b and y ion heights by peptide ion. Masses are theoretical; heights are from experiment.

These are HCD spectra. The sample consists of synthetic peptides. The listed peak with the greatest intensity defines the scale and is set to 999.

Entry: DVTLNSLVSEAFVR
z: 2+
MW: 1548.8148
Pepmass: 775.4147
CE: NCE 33
peak_mz: 175.119; abundance: 358; label: y1
peak_mz: 215.103; abundance: 459; label: b2
peak_mz: 316.150; abundance: 567; label: b3
peak_mz: 421.256; abundance: 93; label: y3
peak_mz: 492.293; abundance: 227; label: y4
peak_mz: 543.277; abundance: 82; label: b5
peak_mz: 621.336; abundance: 217; label: y5
peak_mz: 630.309; abundance: 106; label: b6
peak_mz: 708.367; abundance: 918; label: y6
peak_mz: 743.393; abundance: 82; label: b7
peak_mz: 807.436; abundance: 952; label: y7
peak_mz: 920.520; abundance: 502; label: y8
peak_mz: 1007.552; abundance: 657; label: y9
peak_mz: 1121.595; abundance: 999; label: y10
peak_mz: 1234.679; abundance: 171; label: y11
peak_mz: 1335.727; abundance: 121; label: y12

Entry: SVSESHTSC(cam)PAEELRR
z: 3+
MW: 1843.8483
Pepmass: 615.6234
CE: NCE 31
peak_mz: 175.119; abundance: 75; label: y1
peak_mz: 187.108; abundance: 221; label: b2
peak_mz: 222.656; abundance: 63; label: y3++
peak_mz: 274.140; abundance: 54; label: b3
peak_mz: 287.177; abundance: 20; label: y4++
peak_mz: 559.275; abundance: 150; label: y9++
peak_mz: 609.798; abundance: 324; label: y10++
peak_mz: 678.328; abundance: 286; label: y11++
peak_mz: 702.389; abundance: 18; label: y5
peak_mz: 721.844; abundance: 390; label: y12++
peak_mz: 786.365; abundance: 178; label: y13++
peak_mz: 829.881; abundance: 999; label: y14++

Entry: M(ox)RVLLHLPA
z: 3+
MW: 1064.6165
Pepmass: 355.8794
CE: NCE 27
peak_mz: 152.576; abundance: 13; label: b2++
peak_mz: 187.108; abundance: 287; label: y2
peak_mz: 202.110; abundance: 27; label: b3++
peak_mz: 300.192; abundance: 23; label: y3
peak_mz: 304.144; abundance: 65; label: b2
peak_mz: 383.723; abundance: 999; label: b6++
peak_mz: 403.212; abundance: 151; label: b3
peak_mz: 440.265; abundance: 227; label: b7++
peak_mz: 488.792; abundance: 15; label: b8++
peak_mz: 516.296; abundance: 65; label: b4
peak_mz: 550.335; abundance: 43; label: y5
peak_mz: 629.380; abundance: 611; label: b5
peak_mz: 766.439; abundance: 202; label: b6

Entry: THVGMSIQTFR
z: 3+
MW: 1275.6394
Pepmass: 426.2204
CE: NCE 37
peak_mz: 175.119; abundance: 485; label: y1
peak_mz: 239.114; abundance: 999; label: b2
peak_mz: 322.187; abundance: 192; label: y2
peak_mz: 338.182; abundance: 425; label: b3
peak_mz: 395.204; abundance: 265; label: b4
peak_mz: 423.235; abundance: 485; label: y3
peak_mz: 526.244; abundance: 140; label: b5
peak_mz: 551.294; abundance: 616; label: y4
peak_mz: 613.276; abundance: 141; label: b6
peak_mz: 664.378; abundance: 25; label: y5
peak_mz: 751.410; abundance: 26; label: y6

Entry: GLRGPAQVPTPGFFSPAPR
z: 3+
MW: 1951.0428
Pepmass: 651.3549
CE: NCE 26
peak_mz: 171.113; abundance: 72; label: b2
peak_mz: 175.119; abundance: 11; label: y1
peak_mz: 220.634; abundance: 11; label: y4++
peak_mz: 264.150; abundance: 7; label: y5++
peak_mz: 272.172; abundance: 16; label: y2
peak_mz: 276.666; abundance: 7; label: b6++
peak_mz: 327.214; abundance: 13; label: b3
peak_mz: 340.696; abundance: 212; label: b7++
peak_mz: 390.230; abundance: 221; label: b8++
peak_mz: 411.219; abundance: 5; label: y7++
peak_mz: 438.756; abundance: 85; label: b9++
peak_mz: 440.262; abundance: 144; label: y4
peak_mz: 488.256; abundance: 999; label: y9++
peak_mz: 489.280; abundance: 119; label: b10++
peak_mz: 527.294; abundance: 162; label: y5
peak_mz: 537.806; abundance: 3; label: b11++
peak_mz: 538.780; abundance: 35; label: y10++
peak_mz: 552.325; abundance: 40; label: b6
peak_mz: 566.317; abundance: 24; label: b12++
peak_mz: 587.306; abundance: 329; label: y11++
peak_mz: 636.840; abundance: 62; label: y12++
peak_mz: 639.851; abundance: 29; label: b13++
peak_mz: 674.362; abundance: 170; label: y6
peak_mz: 680.384; abundance: 430; label: b7
peak_mz: 713.385; abundance: 26; label: b14++
peak_mz: 756.902; abundance: 16; label: b15++
peak_mz: 779.452; abundance: 883; label: b8
peak_mz: 821.430; abundance: 74; label: y7
peak_mz: 878.452; abundance: 133; label: y8
peak_mz: 975.505; abundance: 572; label: y9
peak_mz: 977.553; abundance: 314; label: b10
peak_mz: 1076.552; abundance: 76; label: y10
peak_mz: 1131.627; abundance: 11; label: b12
peak_mz: 1173.605; abundance: 432; label: y11
peak_mz: 1272.674; abundance: 13; label: y12
peak_mz: 1278.695; abundance: 7; label: b13

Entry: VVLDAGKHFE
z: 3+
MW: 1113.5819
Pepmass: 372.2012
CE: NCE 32
peak_mz: 148.060; abundance: 244; label: y1
peak_mz: 199.144; abundance: 156; label: b2
peak_mz: 295.129; abundance: 272; label: y2
peak_mz: 309.156; abundance: 64; label: y5++
peak_mz: 344.674; abundance: 194; label: y6++
peak_mz: 402.188; abundance: 166; label: y7++
peak_mz: 432.188; abundance: 999; label: y3
peak_mz: 458.730; abundance: 138; label: y8++
peak_mz: 560.283; abundance: 103; label: y4
peak_mz: 617.304; abundance: 257; label: y5
peak_mz: 688.341; abundance: 498; label: y6
peak_mz: 803.368; abundance: 782; label: y7
peak_mz: 916.452; abundance: 120; label: y8

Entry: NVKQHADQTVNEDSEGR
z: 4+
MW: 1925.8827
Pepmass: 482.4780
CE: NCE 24
peak_mz: 214.119; abundance: 150; label: b2
peak_mz: 232.140; abundance: 298; label: y2
peak_mz: 341.505; abundance: 58; label: b9+++
peak_mz: 361.183; abundance: 252; label: y3
peak_mz: 403.667; abundance: 134; label: y7++
peak_mz: 448.215; abundance: 729; label: y4
peak_mz: 455.557; abundance: 110; label: b12+++
peak_mz: 461.230; abundance: 244; label: b8++
peak_mz: 511.754; abundance: 999; label: b9++
peak_mz: 561.289; abundance: 600; label: b10++
peak_mz: 563.242; abundance: 497; label: y5
peak_mz: 618.310; abundance: 512; label: b11++
peak_mz: 682.831; abundance: 113; label: b12++
peak_mz: 692.285; abundance: 307; label: y6
peak_mz: 740.345; abundance: 80; label: b13++
peak_mz: 806.328; abundance: 442; label: y7

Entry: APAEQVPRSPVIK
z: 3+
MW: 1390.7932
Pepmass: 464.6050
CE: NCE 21
peak_mz: 147.113; abundance: 36; label: y1
peak_mz: 169.097; abundance: 148; label: b2
peak_mz: 240.134; abundance: 19; label: b3
peak_mz: 260.197; abundance: 9; label: y2
peak_mz: 369.177; abundance: 12; label: b4
peak_mz: 398.756; abundance: 10; label: y7++
peak_mz: 448.290; abundance: 10; label: y8++
peak_mz: 468.749; abundance: 3; label: b9++
peak_mz: 512.319; abundance: 54; label: y9++
peak_mz: 517.275; abundance: 3; label: b10++
peak_mz: 566.809; abundance: 49; label: b11++
peak_mz: 576.840; abundance: 122; label: y10++
peak_mz: 596.304; abundance: 4; label: b6
peak_mz: 612.359; abundance: 999; label: y11++
peak_mz: 623.351; abundance: 41; label: b12++
peak_mz: 660.885; abundance: 281; label: y12++
peak_mz: 796.504; abundance: 5; label: y7
peak_mz: 1132.611; abundance: 6; label: b11

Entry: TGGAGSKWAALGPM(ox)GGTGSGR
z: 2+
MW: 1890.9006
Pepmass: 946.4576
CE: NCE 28
peak_mz: 175.119; abundance: 34; label: y1
peak_mz: 216.098; abundance: 37; label: b3
peak_mz: 232.140; abundance: 27; label: y2
peak_mz: 287.135; abundance: 30; label: b4
peak_mz: 319.172; abundance: 34; label: y3
peak_mz: 344.156; abundance: 44; label: b5
peak_mz: 376.194; abundance: 68; label: y4
peak_mz: 431.188; abundance: 91; label: b6
peak_mz: 477.242; abundance: 30; label: y5
peak_mz: 534.263; abundance: 40; label: y6
peak_mz: 559.283; abundance: 291; label: b7
peak_mz: 591.284; abundance: 121; label: y7
peak_mz: 731.367; abundance: 124; label: y15++
peak_mz: 745.363; abundance: 380; label: b8
peak_mz: 774.883; abundance: 93; label: y16++
peak_mz: 803.394; abundance: 148; label: y17++
peak_mz: 816.400; abundance: 377; label: b9
peak_mz: 835.373; abundance: 322; label: y9
peak_mz: 838.912; abundance: 63; label: y18++
peak_mz: 867.423; abundance: 177; label: y19++
peak_mz: 887.437; abundance: 327; label: b10
peak_mz: 892.394; abundance: 999; label: y10
peak_mz: 895.934; abundance: 70; label: y20++
peak_mz: 1000.521; abundance: 499; label: b11
peak_mz: 1005.478; abundance: 394; label: y11
peak_mz: 1057.542; abundance: 166; label: b12
peak_mz: 1076.515; abundance: 463; label: y12
peak_mz: 1147.552; abundance: 497; label: y13
peak_mz: 1301.631; abundance: 33; label: b14
peak_mz: 1333.632; abundance: 484; label: y14
peak_mz: 1461.727; abundance: 58; label: y15